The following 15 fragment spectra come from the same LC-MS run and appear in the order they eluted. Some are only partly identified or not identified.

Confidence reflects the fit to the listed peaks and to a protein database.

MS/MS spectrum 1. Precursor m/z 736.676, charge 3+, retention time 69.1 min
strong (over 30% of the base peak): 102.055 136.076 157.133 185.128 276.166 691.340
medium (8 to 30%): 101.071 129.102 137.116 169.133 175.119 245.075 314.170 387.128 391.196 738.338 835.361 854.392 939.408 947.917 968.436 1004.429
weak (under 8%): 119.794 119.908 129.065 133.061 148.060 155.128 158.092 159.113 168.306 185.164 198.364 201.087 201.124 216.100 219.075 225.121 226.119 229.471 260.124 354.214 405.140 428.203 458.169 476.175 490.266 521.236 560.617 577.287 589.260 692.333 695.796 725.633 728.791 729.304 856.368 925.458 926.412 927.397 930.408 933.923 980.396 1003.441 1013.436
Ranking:
* AIEPQKEEADENYNSVN[Deamidated]TR (firm)
Formula: C91H142N26O38 | Intensity explained: 69% | Bonds covered: 12 of 18 | Order not fixed by the main ion series: A1-I2, P4-Q5, K6-E8, A9-E11
Interpreted peaks:
mz,ion
175.119,y1
276.166,y2
391.196,y3
490.266,y4
577.287,y5
691.340,y6
854.392,y7
968.436,y8
835.361,y14++
947.917,y16++
185.128,b2
314.170,b3
925.458,b8
158.092,y1-NH3
939.408,y16-NH3++
1003.441,y17-H2O++
157.133,a2
201.087,internal EA
226.119,internal PQ
245.075,internal DE
354.214,internal PQK
101.071,imm. Q
102.055,imm. E
136.076,imm. Y

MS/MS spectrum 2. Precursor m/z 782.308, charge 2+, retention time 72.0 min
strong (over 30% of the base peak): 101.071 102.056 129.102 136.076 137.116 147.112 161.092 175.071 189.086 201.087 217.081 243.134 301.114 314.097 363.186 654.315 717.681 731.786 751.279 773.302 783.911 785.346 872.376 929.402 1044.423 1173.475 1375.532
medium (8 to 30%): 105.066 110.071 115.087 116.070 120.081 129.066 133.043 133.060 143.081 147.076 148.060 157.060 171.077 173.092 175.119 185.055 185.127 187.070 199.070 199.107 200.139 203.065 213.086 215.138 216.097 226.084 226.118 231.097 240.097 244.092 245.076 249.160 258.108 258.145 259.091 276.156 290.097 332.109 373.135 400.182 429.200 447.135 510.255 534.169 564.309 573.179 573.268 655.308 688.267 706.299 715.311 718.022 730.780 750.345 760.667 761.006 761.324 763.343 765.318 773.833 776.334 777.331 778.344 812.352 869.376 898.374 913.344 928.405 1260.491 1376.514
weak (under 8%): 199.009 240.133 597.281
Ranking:
* [Acetyl]-SSSSEDGSMGSFSEK (firm)
Formula: C61H94N16O30S | Intensity explained: 38% | Bonds covered: 13 of 14 | Order not fixed by the main ion series: S1-S2
Interpreted peaks:
mz,ion
147.112,y1
276.156,y2
363.186,y3
510.255,y4
597.281,y5
654.315,y6
785.346,y7
872.376,y8
929.402,y9
1044.423,y10
1173.475,y11
1260.491,y12
217.081,b2
129.102,y1-H2O
258.145,y2-H2O
199.070,b2-H2O
373.135,b4-H2O
102.056,a1
189.086,a2
773.302,precursor-H2O++
314.097,internal SED-H2O
332.109,internal SED
120.081,imm. F

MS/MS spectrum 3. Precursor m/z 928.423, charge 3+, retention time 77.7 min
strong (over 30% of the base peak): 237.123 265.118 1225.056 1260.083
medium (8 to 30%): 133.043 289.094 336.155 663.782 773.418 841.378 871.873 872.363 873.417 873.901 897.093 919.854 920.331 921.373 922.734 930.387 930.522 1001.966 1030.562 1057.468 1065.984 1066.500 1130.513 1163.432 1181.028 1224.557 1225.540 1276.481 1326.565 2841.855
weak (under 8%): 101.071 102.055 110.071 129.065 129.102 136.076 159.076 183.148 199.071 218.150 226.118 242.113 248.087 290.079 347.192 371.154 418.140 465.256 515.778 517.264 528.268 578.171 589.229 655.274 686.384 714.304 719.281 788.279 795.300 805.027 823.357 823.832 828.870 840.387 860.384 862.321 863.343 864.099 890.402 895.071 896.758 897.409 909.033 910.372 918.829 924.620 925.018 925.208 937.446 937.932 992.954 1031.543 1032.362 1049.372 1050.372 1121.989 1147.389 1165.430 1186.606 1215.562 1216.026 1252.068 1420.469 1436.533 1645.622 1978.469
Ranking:
* TYASTEQEQDAEEN[Deamidated]GVTGVSGPGKEAK (firm)
Formula: C114H179N31O50 | Intensity explained: 53% | Bonds covered: 14 of 26 | Order not fixed by the main ion series: T1-Y2, D10-V16, G18-V19, G21-K24, A26-K27
Interpreted peaks:
mz,ion
218.150,y2
347.192,y3
686.384,y7
773.418,y8
465.256,y10++
1030.562,y11
515.778,y11++
873.417,y18++
937.446,y19++
1001.966,y20++
1065.984,y21++
1130.513,y22++
1181.028,y23++
1224.557,y24++
1260.083,y25++
840.387,y25+++
265.118,b2
336.155,b3
910.372,b8
129.102,y1-H2O
992.954,y20-H2O++
1057.468,y21-NH3++
1121.989,y22-NH3++
1215.562,y24-H2O++
1216.026,y24-NH3++
237.123,a2
922.734,precursor-NH3+++
159.076,internal AS
242.113,internal SGP
101.071,imm. Q
102.055,imm. E
136.076,imm. Y
1225.056,y24++ iso1

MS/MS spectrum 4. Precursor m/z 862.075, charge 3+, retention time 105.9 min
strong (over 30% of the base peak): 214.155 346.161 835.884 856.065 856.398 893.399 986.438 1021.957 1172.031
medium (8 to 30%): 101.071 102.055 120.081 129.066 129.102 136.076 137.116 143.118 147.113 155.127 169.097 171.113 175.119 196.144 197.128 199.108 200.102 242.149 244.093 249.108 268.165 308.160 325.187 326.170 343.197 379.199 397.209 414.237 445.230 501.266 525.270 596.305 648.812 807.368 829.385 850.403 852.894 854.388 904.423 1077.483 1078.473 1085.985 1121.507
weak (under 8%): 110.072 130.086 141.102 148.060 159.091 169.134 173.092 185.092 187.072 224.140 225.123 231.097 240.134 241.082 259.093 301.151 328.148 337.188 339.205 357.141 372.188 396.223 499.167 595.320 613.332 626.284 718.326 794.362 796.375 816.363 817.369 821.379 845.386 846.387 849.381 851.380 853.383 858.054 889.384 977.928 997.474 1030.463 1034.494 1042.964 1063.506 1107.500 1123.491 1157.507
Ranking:
* QITAQAWDGTTDYQVEETSRER (good)
Formula: C108H166N32O42 | Intensity explained: 55% | Bonds covered: 10 of 21 | Order not fixed by the main ion series: Q1-I2, T10-D12, Y13-E21
Interpreted peaks:
mz,ion
175.119,y1
648.812,y10++
807.368,y13++
835.884,y14++
893.399,y15++
986.438,y16++
1021.957,y17++
1085.985,y18++
1121.507,y19++
1172.031,y20++
242.149,b2
343.197,b3
414.237,b4
613.332,b6
977.928,y16-NH3++
1077.483,y18-NH3++
224.140,b2-H2O
225.123,b2-NH3
325.187,b3-H2O
326.170,b3-NH3
396.223,b4-H2O
397.209,b4-NH3
525.270,b5-NH3
595.320,b6-H2O
596.305,b6-NH3
101.071,a1
214.155,a2
856.065,precursor-H2O+++
856.398,precursor-NH3+++
173.092,internal TA
200.102,internal AQ
231.097,internal ET
241.082,internal EE-H2O
259.093,internal EE
301.151,internal TAQ
372.188,internal TAQA
102.055,imm. E
136.076,imm. Y
159.091,imm. W

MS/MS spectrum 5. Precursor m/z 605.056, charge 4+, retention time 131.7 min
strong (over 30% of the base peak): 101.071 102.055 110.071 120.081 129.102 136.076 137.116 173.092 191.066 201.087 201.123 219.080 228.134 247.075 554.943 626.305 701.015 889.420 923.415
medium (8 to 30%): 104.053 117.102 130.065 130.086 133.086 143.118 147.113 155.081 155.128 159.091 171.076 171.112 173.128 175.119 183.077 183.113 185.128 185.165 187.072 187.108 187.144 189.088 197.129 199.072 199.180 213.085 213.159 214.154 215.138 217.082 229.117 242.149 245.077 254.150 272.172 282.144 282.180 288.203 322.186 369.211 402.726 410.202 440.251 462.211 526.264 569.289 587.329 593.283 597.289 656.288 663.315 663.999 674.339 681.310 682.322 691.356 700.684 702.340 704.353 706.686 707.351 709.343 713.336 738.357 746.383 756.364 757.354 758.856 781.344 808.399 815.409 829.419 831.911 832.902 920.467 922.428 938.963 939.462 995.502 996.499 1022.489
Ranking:
* EAVQLVN[Deamidated]TREEVEDLC[Carbamidomethyl]RLDK (good)
Formula: C100H169N29O38S | Intensity explained: 30% | Bonds covered: 9 of 19 | Order not fixed by the main ion series: E1-A2, T8-D14, C16-D19
Interpreted peaks:
mz,ion
147.113,y1
691.356,y5
402.726,y6++
831.911,y13++
554.943,y13+++
889.420,y14++
593.283,y14+++
938.963,y15++
626.305,y15+++
995.502,y16++
663.999,y16+++
706.686,y17+++
201.087,b2
129.102,y1-H2O
130.086,y1-NH3
674.339,y5-NH3
183.077,b2-H2O
282.144,b3-H2O
410.202,b4-H2O
738.357,b7-NH3
102.055,a1
173.092,a2
101.071,imm. Q
939.462,y15++ iso1

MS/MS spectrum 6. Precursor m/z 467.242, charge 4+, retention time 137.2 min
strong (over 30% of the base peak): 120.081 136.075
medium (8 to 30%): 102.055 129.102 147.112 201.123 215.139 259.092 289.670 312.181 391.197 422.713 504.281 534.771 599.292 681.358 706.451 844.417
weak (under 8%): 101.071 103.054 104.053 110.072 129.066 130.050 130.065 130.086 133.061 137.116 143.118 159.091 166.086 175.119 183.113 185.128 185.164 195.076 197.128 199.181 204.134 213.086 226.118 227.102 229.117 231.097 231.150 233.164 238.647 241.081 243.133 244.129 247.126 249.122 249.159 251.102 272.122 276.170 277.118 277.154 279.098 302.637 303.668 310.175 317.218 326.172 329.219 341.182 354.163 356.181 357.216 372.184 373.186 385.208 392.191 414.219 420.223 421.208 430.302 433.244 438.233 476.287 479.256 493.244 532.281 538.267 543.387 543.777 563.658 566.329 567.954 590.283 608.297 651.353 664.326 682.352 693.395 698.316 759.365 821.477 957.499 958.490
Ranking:
* FKDIFQ[Deamidated]EIYDKQYK (good)
Formula: C89H128N18O26 | Intensity explained: 69% | Bonds covered: 12 of 13 | Order not fixed by the main ion series: F1-K2
Interpreted peaks:
mz,ion
147.112,y1
310.175,y2
438.233,y3
566.329,y4
681.358,y5
341.182,y5++
844.417,y6
422.713,y6++
957.499,y7
479.256,y7++
543.777,y8++
608.297,y9++
276.170,b2
391.197,b3
504.281,b4
651.353,b5
129.102,y1-H2O
130.086,y1-NH3
420.223,y3-H2O
421.208,y3-NH3
664.326,y5-NH3
534.771,y8-H2O++
599.292,y9-H2O++
373.186,b3-H2O
244.129,b4-NH3++
476.287,a4
201.123,internal DI-CO
215.139,internal EI-CO
229.117,internal DI
231.097,internal Q[Deamidated]E-CO
241.081,internal Q[Deamidated]E-H2O
243.133,internal EI
249.122,internal FQ[Deamidated]-CO
249.159,internal IY-CO
251.102,internal YD-CO
259.092,internal Q[Deamidated]E
277.118,internal FQ[Deamidated]
277.154,internal IY
279.098,internal YD
357.216,internal KDI
101.071,imm. Q
102.055,imm. E
120.081,imm. F
136.075,imm. Y

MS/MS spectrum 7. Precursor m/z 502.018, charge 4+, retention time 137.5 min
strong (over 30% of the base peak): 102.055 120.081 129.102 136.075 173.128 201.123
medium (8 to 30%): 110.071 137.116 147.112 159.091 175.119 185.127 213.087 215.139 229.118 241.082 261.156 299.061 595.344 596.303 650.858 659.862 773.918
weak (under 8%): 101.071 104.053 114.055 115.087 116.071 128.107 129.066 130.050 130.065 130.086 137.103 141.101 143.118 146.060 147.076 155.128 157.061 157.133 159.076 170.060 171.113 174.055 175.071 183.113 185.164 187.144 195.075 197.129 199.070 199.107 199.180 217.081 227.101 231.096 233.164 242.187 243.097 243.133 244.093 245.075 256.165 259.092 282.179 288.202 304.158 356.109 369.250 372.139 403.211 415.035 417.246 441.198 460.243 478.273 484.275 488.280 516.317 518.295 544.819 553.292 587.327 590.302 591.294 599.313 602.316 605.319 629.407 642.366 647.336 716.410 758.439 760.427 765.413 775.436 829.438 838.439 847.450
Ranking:
* SLEEDLETLKSLEKENK (firm)
Formula: C85H145N21O34 | Intensity explained: 42% | Bonds covered: 14 of 16 | Order not fixed by the main ion series: S1-L2, K14-E15
Interpreted peaks:
mz,ion
147.112,y1
261.156,y2
518.295,y4
647.336,y5
760.427,y6
847.450,y7
488.280,y8++
544.819,y9++
595.344,y10++
659.862,y11++
716.410,y12++
773.918,y13++
838.439,y14++
602.316,y15+++
201.123,b2
129.102,y1-H2O
130.086,y1-NH3
829.438,y7-H2O
650.858,y11-H2O++
765.413,y13-NH3++
183.113,b2-H2O
441.198,b4-H2O
173.128,a2
102.055,imm. E

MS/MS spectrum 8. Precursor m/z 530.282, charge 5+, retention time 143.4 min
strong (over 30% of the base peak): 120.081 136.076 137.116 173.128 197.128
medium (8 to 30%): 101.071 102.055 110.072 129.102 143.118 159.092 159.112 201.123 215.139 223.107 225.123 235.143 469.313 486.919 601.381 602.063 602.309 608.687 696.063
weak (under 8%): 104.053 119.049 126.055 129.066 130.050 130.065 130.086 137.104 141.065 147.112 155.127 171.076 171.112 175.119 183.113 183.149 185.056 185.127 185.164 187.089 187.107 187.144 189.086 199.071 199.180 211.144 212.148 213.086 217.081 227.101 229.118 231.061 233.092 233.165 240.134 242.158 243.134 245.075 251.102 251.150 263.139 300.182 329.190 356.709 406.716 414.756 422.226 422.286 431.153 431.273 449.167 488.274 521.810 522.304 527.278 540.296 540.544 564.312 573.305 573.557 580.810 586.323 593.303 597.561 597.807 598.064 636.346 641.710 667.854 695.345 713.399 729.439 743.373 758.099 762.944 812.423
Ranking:
* ELDDQEKVLDKYEDVVQGLQKR (firm)
Formula: C114H187N31O41 | Intensity explained: 25% | Bonds covered: 11 of 21 | Order not fixed by the main ion series: E1-L2, D3-V8, L9-D10, D14-V15, G18-L19, Q20-K21
Interpreted peaks:
mz,ion
175.119,y1
431.273,y3
601.381,y5
729.439,y6
414.756,y7++
521.810,y9++
586.323,y10++
667.854,y11++
488.274,y12+++
564.312,y14+++
243.134,b2
356.709,y6-NH3++
225.123,b2-H2O
102.055,a1
215.139,a2
101.071,imm. Q
136.076,imm. Y

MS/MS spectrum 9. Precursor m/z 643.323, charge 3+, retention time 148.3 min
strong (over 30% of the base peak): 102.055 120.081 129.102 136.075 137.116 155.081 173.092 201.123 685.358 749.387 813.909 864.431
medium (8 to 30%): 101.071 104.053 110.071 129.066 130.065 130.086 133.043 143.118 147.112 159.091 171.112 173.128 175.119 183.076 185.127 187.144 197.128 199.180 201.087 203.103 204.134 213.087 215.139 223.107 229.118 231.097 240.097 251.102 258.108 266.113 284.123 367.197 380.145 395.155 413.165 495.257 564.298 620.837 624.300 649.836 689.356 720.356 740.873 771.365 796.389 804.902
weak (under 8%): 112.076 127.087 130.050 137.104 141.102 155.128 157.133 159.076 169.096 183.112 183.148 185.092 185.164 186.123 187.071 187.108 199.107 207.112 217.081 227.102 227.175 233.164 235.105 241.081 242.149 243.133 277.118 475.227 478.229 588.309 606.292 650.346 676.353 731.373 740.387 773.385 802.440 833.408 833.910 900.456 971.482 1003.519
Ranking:
* EATEQEIRSLFEQYGK (firm)
Formula: C84H130N22O30 | Intensity explained: 64% | Bonds covered: 13 of 15 | Order not fixed by the main ion series: E1-A2, S9-L10
Interpreted peaks:
mz,ion
147.112,y1
204.134,y2
367.197,y3
495.257,y4
624.300,y5
771.365,y6
971.482,y8
564.298,y9++
620.837,y10++
685.358,y11++
749.387,y12++
813.909,y13++
864.431,y14++
201.087,b2
129.102,y1-H2O
130.086,y1-NH3
186.123,y2-H2O
187.108,y2-NH3
478.229,y4-NH3
606.292,y5-H2O
676.353,y11-H2O++
740.387,y12-H2O++
740.873,y12-NH3++
804.902,y13-H2O++
183.076,b2-H2O
284.123,b3-H2O
413.165,b4-H2O
102.055,a1
173.092,a2
173.128,internal SL-CO
183.112,internal SL-H2O
201.123,internal SL
203.103,internal TE-CO
213.087,internal TE-H2O
215.139,internal EI-CO
231.097,internal TE
240.097,internal EQ-H2O
243.133,internal EI
258.108,internal EQ
277.118,internal FE
101.071,imm. Q
120.081,imm. F
136.075,imm. Y

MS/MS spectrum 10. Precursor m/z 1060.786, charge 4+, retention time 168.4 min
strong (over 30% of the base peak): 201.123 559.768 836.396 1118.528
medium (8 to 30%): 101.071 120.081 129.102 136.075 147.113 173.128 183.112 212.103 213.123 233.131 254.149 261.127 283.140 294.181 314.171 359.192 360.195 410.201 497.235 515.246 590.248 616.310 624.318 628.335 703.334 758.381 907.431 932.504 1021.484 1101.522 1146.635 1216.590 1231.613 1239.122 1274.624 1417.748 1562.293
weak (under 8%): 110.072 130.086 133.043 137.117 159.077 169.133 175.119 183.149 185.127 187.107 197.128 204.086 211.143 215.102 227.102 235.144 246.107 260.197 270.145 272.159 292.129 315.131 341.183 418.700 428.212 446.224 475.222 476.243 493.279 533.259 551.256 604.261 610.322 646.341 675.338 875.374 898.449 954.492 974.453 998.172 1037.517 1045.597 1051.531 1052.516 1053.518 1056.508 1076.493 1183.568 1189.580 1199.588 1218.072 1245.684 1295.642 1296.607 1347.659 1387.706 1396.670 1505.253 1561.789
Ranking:
* LSASSSISSADLFEEPRKQPAGNYSLSSVLPNAPDMAQFK (good)
Formula: C185H291N49O63S | Intensity explained: 59% | Bonds covered: 15 of 39 | Order not fixed by the main ion series: L1-S2, S8-V29, P34-D35, A37-Q38
Interpreted peaks:
mz,ion
147.113,y1
294.181,y2
493.279,y4
624.318,y5
836.396,y7
418.700,y7++
907.431,y8
1021.484,y9
1118.528,y10
559.768,y10++
1231.613,y11
616.310,y11++
201.123,b2
272.159,b3
359.192,b4
446.224,b5
533.259,b6
646.341,b7
1505.253,b29++
1561.789,b30++
129.102,y1-H2O
130.086,y1-NH3
551.256,y10-NH3++
183.112,b2-H2O
254.149,b3-H2O
341.183,b4-H2O
428.212,b5-H2O
515.246,b6-H2O
628.335,b7-H2O
173.128,a2
159.077,internal SA
183.149,internal LP-CO
187.107,internal SV
211.143,internal LP
212.103,internal PN
227.102,internal EP
246.107,internal SAS
283.140,internal PNA
101.071,imm. Q
120.081,imm. F
136.075,imm. Y
1562.293,b30++ iso1

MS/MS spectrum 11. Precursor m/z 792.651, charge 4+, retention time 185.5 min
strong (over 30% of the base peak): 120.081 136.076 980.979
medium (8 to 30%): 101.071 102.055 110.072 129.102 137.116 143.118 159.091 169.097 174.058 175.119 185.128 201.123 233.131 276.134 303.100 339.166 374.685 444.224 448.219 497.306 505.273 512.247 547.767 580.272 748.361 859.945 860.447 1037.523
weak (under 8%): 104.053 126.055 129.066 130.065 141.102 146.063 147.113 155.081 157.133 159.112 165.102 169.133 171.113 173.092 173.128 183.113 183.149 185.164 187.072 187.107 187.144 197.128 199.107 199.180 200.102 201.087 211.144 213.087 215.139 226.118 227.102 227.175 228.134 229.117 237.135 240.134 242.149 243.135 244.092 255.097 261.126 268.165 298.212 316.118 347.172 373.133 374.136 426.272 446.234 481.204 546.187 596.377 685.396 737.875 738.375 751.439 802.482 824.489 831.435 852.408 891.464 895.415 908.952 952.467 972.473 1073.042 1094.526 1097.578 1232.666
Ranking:
* HVEDVPAFQALGSLNDLQFFRYN[Deamidated]SKDR (fair)
* HVEDVPAFQALGSLNDLQ[Deamidated]FFRYNSKDR (speculative)
Positional isomers that this scan does not fully resolve.
Interpreted peaks under the best match:
mz,ion
175.119,y1
505.273,y4
169.097,y4+++
737.875,y11++
852.408,y13++
908.952,y14++
952.467,y15++
980.979,y16++
1037.523,y17++
1073.042,y18++
237.135,b2
481.204,b4
580.272,b5
339.166,b6++
748.361,b7
374.685,b7++
448.219,b8++
512.247,b9++
1094.526,b10
547.767,b10++
972.473,y16-NH3++
143.118,internal LG-CO
157.133,internal AL-CO
169.133,internal VP-CO
171.113,internal LG
173.128,internal SL-CO
183.113,internal SL-H2O
185.128,internal AL
197.128,internal VP
200.102,internal QA
201.123,internal SL
228.134,internal LN
229.117,internal VE
242.149,internal LQ
268.165,internal VPA
276.134,internal FQ
347.172,internal AFQ
444.224,internal PAFQ
101.071,imm. Q
102.055,imm. E
110.072,imm. H
120.081,imm. F
136.076,imm. Y
738.375,y11++ iso1

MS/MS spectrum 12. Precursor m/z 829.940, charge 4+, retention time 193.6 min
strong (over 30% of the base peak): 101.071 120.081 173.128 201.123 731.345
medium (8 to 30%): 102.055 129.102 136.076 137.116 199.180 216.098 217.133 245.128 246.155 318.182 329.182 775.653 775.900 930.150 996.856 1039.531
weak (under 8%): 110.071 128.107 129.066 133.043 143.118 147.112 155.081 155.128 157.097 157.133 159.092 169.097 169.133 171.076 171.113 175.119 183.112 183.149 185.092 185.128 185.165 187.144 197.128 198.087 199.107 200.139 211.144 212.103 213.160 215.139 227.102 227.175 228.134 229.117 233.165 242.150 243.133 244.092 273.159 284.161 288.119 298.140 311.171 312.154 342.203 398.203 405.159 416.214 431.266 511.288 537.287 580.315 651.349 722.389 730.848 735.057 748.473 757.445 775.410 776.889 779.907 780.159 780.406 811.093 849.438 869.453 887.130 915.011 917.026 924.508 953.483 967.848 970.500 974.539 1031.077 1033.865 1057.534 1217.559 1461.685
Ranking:
* TVQSLEIDLDSMRNLKASLENSLREVEAR (good)
Formula: C138H238N42O50S | Intensity explained: 45% | Bonds covered: 11 of 28 | Order not fixed by the main ion series: T1-V2, L9-D10, S11-E20, N21-E27
Interpreted peaks:
mz,ion
175.119,y1
246.155,y2
537.287,y9++
735.057,y19+++
811.093,y21+++
849.438,y22+++
887.130,y23+++
930.150,y24+++
967.848,y25+++
996.856,y26+++
1039.531,y27+++
779.907,y27++++
201.123,b2
329.182,b3
416.214,b4
183.112,b2-H2O
311.171,b3-H2O
312.154,b3-NH3
398.203,b4-H2O
511.288,b5-H2O
173.128,a2
342.203,internal IDL
101.071,imm. Q
102.055,imm. E
780.159,y27++++ iso1
780.406,y27++++ iso2

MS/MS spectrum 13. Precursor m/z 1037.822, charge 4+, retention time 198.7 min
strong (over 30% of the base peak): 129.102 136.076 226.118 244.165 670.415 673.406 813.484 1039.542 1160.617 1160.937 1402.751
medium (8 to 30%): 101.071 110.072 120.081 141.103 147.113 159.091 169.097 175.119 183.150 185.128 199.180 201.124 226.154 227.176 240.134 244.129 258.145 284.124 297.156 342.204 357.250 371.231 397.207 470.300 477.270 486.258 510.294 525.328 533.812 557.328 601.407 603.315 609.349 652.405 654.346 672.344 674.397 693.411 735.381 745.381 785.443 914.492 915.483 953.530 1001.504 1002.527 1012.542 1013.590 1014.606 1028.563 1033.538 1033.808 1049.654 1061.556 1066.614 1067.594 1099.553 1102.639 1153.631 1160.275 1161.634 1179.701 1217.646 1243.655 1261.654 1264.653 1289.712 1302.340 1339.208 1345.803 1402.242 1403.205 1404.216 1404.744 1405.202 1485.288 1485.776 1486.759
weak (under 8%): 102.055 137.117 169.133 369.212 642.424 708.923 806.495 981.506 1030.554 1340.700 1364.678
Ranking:
* ILDKSLPADILYEDQQC[Carbamidomethyl]LVFRDVAPQAPVHFLVIPK (good)
Formula: C192H303N47O53S | Intensity explained: 49% | Bonds covered: 15 of 35 | Order not fixed by the main ion series: P7-D9, Y12-E13, D14-V23, P25-A27, P28-V33
Interpreted peaks:
mz,ion
147.113,y1
244.165,y2
357.250,y3
1049.654,y9
525.328,y9++
1345.803,y12
673.406,y12++
708.923,y13++
1339.208,y23++
1485.288,y25++
1160.275,y30+++
227.176,b2
342.204,b3
470.300,b4
557.328,b5
670.415,b6
953.530,b9
477.270,b9++
1066.614,b10
533.812,b10++
1179.701,b11
1402.242,b24++
1264.653,b33+++
129.102,y1-H2O
226.154,y2-H2O
652.405,b6-H2O
1099.553,b19-NH3++
199.180,a2
642.424,a6
284.124,internal PAD
297.156,internal APQ
369.212,internal SLPA
397.207,internal LPAD
510.294,internal PADIL
693.411,internal PVHFLV
101.071,imm. Q
102.055,imm. E
110.072,imm. H
120.081,imm. F
136.076,imm. Y
1402.751,b24++ iso1

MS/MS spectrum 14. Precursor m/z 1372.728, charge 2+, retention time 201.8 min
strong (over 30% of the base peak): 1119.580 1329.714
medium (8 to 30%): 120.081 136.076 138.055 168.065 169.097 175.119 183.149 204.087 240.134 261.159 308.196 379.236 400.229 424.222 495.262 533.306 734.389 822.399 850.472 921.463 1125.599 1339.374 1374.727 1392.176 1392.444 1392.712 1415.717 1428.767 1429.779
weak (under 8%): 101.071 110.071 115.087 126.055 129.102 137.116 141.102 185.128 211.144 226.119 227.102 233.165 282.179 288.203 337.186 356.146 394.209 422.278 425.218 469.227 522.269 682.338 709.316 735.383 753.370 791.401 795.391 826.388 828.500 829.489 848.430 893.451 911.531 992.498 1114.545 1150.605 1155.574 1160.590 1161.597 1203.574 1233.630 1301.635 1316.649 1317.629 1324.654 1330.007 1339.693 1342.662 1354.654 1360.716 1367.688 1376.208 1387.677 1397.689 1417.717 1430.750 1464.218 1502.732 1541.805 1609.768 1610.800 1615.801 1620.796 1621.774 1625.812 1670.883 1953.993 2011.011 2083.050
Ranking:
* LFYAPAAGGPEELVPIPGN[Deamidated]TNYAILR (good)
Formula: C128H194N30O37 | Intensity explained: 46% | Bonds covered: 14 of 25 | Order not fixed by the main ion series: L1-F2, P5-A7, P10-E11, P15-I16, P17-N19, T20-I24
Interpreted peaks:
mz,ion
175.119,y1
288.203,y2
850.472,y7
1119.580,y10
1329.714,y12
1428.767,y13
1670.883,y15
1953.993,y18
2011.011,y19
1125.599,y22++
261.159,b2
424.222,b3
495.262,b4
734.389,b7
791.401,b8
848.430,b9
1203.574,b12
1316.649,b13
1415.717,b14
1233.630,y24-H2O++
1397.689,b14-H2O
233.165,a2
240.134,internal APA
308.196,internal PIP
356.146,internal PEE
469.227,internal PEEL
120.081,imm. F
136.076,imm. Y
1429.779,y13 iso1

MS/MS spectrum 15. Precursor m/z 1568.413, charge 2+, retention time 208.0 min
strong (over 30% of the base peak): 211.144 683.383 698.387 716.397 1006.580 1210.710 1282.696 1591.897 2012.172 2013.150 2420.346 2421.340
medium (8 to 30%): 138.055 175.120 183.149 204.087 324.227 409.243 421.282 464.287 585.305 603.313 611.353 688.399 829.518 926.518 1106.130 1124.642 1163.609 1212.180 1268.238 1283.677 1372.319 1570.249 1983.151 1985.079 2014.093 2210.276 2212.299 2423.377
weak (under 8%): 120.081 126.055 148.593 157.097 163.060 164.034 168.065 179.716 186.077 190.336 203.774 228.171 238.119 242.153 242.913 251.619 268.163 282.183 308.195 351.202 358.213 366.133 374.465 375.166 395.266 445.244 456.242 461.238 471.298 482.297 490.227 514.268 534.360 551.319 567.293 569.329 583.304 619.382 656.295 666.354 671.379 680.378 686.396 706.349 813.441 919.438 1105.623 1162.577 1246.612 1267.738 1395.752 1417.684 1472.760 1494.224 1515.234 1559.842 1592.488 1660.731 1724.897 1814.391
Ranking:
* FSSAPLIPLPTPPIIPVLPQQFVPPTNVR (good)
Formula: C151H239N35O37 | Intensity explained: 56% | Bonds covered: 12 of 28 | Order not fixed by the main ion series: F1-A4, P10-T11, P12-I15, P16-V17, P19-V23, P24-V28
Interpreted peaks:
mz,ion
175.120,y1
683.383,y6
1282.696,y11
1395.752,y12
1591.897,y14
2012.172,y18
1006.580,y18++
2210.276,y20
1105.623,y20++
1210.710,y22++
1372.319,y25++
490.227,b5
603.313,b6
716.397,b7
813.441,b8
926.518,b9
1124.642,b11
666.354,y6-NH3
375.166,b4-H2O
585.305,b6-H2O
698.387,b7-H2O
688.399,a7
183.149,internal PL-CO
211.144,internal PL
282.183,internal APL
308.195,internal PLP
324.227,internal PLI
395.266,internal APLI
409.243,internal PLPT
421.282,internal PLIP
619.382,internal PTPPII
120.081,imm. F
1106.130,y20++ iso1

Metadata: Source species: Homo sapiens. The peptides result from digestion with trypsin. The fragmentation method was HCD.